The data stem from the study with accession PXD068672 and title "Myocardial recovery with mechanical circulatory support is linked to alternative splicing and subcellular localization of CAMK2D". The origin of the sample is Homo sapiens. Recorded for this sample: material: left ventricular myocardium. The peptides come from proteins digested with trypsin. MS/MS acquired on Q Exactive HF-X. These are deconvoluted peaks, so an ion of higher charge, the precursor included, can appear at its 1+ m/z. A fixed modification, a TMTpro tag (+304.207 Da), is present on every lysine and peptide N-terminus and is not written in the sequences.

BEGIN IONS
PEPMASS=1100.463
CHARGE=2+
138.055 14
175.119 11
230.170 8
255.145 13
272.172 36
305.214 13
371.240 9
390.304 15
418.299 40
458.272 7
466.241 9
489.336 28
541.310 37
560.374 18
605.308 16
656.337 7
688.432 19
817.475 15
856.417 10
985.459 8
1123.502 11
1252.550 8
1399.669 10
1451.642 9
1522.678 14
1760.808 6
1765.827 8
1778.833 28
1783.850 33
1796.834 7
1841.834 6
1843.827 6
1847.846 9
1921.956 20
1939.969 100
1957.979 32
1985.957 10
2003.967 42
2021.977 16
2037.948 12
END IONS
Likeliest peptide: LAAQES(+79.97)S(+79.97)EAEDM(+15.99)SVPR
Probability: 0.99
Next best: none in contention
Mods: phosphorylation on S6, phosphorylation on S7 and oxidation on M12
Elemental formula: C77[13C]7H141N21[15N]2O39P2S
Matched intensity: 42%
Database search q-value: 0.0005
Protein match: WASH complex subunit 2C (WASHC2C, Q9Y4E1)
Protein's organism: Homo sapiens
Neutral mass: 2198.911 Da
Identified fragments: b1+ (418.299); y5-CH4SO+ (541.310); y2+ (272.172); b2+ (489.336); b4+ (688.432); b3+ (560.374); y5+ (605.308); b5+ (817.475); a1+ (390.304); y2-NH3+ (255.145); intact tag (305.214); y1+ (175.119); y8-CH4SO+ (856.417); y3+ (371.240); y9-CH4SO+ (985.459); y4+ (458.272); y6-CH4SO+ (656.337)